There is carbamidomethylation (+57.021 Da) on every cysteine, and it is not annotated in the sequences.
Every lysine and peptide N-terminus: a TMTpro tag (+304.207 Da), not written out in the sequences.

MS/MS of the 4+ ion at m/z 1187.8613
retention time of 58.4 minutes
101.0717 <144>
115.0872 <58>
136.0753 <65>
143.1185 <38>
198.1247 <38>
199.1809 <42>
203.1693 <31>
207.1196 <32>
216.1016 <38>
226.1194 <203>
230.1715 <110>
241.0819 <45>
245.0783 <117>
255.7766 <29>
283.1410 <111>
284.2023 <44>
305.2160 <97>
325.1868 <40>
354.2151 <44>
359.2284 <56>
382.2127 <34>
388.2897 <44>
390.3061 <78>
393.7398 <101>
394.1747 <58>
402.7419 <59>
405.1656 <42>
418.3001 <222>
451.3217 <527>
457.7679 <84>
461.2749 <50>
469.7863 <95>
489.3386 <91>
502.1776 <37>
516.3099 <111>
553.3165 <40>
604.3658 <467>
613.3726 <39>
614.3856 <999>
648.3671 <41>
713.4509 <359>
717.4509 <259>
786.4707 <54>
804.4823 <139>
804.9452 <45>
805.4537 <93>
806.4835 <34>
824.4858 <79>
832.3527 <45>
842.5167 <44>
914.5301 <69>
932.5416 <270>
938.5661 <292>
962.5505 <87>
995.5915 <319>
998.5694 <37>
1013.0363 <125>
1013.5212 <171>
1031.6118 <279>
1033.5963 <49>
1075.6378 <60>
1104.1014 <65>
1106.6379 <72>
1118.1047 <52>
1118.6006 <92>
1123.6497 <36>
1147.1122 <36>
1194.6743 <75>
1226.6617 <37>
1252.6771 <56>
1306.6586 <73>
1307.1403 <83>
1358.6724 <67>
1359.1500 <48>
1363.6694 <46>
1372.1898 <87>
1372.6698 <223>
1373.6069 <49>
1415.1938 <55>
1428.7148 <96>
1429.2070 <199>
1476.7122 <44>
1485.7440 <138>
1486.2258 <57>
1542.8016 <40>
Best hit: IADISQVYTQNAEMRPLGCCMILIGIDEEQGPQVYK
Posterior probability: 0.99
Modified residues: only the fixed ones
Chemical formula: C194[13C]14H337N49[15N]4O64S4
Theoretical neutral mass: 4747.3979 Da
Precursor error: +3.8 ppm
Share of listed intensity explained: 67%
Bond coverage: 17 of 35
Protein match: Proteasome subunit alpha type-6 (Psma6, Q9QUM9)
Location: 118-153
Protein's organism: Mus musculus
Order not fixed by the main ion series: T9-R15, P16-L17, G18-I22, L23-E29, P32-Q33
Fragment annotation: {"101.0717": "immonium Q", "136.0753": "immonium Y", "198.1247": "internal-PQ-28", "226.1194": "internal-PQ", "245.0783": "internal-DE", "283.1410": "internal-QGP", "305.2160": "tag ion", "325.1868": "internal-PQV", "382.2127": "internal-GPQV", "390.3061": "a1", "405.1656": "internal-CMI", "418.3001": "b1", "451.3217": "y1", "461.2749": "y5-17^2", "469.7863": "y5^2", "489.3386": "b2", "502.1776": "internal-DEEQ", "604.3658": "b3", "614.3856": "y2", "713.4509": "y3", "717.4509": "b4", "786.4707": "b5-18", "804.4823": "b5", "824.4858": "y4-17", "914.5301": "b6-18", "932.5416": "b6", "938.5661": "y5", "995.5915": "y6", "1013.0363": "b15^2", "1031.6118": "b7", "1118.1047": "b17^2", "1118.6006": "b17^2 iso1", "1123.6497": "y7", "1194.6743": "b8", "1428.7148": "b22^2", "1429.2070": "b22^2 iso1"}

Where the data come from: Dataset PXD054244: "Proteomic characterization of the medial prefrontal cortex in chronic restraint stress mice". The origin of the sample is Mus musculus. The sample: material: medial prefrontal cortex. Digest: trypsin. Measured on Orbitrap Fusion Lumos.